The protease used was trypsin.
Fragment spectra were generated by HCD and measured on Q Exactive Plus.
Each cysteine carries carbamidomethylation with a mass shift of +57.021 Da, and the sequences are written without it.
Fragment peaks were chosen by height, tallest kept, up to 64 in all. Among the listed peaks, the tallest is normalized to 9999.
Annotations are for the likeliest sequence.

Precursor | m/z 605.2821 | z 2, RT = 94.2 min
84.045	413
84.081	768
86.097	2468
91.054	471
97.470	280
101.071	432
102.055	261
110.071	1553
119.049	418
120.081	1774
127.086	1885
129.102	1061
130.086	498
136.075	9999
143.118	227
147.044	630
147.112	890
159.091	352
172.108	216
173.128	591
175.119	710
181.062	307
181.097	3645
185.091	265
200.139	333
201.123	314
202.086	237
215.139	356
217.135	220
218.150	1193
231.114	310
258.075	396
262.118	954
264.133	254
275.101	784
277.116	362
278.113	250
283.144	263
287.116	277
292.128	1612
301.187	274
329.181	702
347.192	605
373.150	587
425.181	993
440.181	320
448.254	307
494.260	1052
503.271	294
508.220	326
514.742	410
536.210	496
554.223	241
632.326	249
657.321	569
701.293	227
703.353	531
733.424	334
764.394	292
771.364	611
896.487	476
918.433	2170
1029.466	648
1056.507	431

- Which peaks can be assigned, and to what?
  147.112: y1 +K; 218.150: y2 +A; 347.192: y3 +E; 494.260: y4 +F; 657.321: y5 +Y; 771.364: y6 +N; 918.433: y7 +F; 292.128: b2 +YQ; 129.102: y1-H2O; 130.086: y1-NH3; 200.139: y2-H2O; 201.123: y2-NH3; 329.181: y3-H2O; 1029.466: y8-NH3; 514.742: y8-H2O 2+; 275.101: b2-NH3; 536.210: b4-NH3; 264.133: a2; 262.118: internal FN; 277.116: internal FE; 278.113: internal NY; 425.181: internal FNY; 440.181: internal YFE; 554.223: internal NYFE; 84.045: E-H2O immonium; 84.081: K-NH3 immonium; 101.071: Q immonium; 102.055: E immonium; 120.081: F immonium; 136.075: Y immonium

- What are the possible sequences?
  YQFNYFEAK
Reliability: 99%

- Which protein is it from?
  Hyaluronan and proteoglycan link protein 2 (Hapln2, Q9ESM3), residues 160 to 168.

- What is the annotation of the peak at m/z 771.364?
  m/z 771.364 represents y6, namely the last 6 residues (NYFEAK), charge 1+.

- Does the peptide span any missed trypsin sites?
  It has none.

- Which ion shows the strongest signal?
  At m/z 136.075 the ion is Y immonium, which denotes the immonium ion of tyrosine.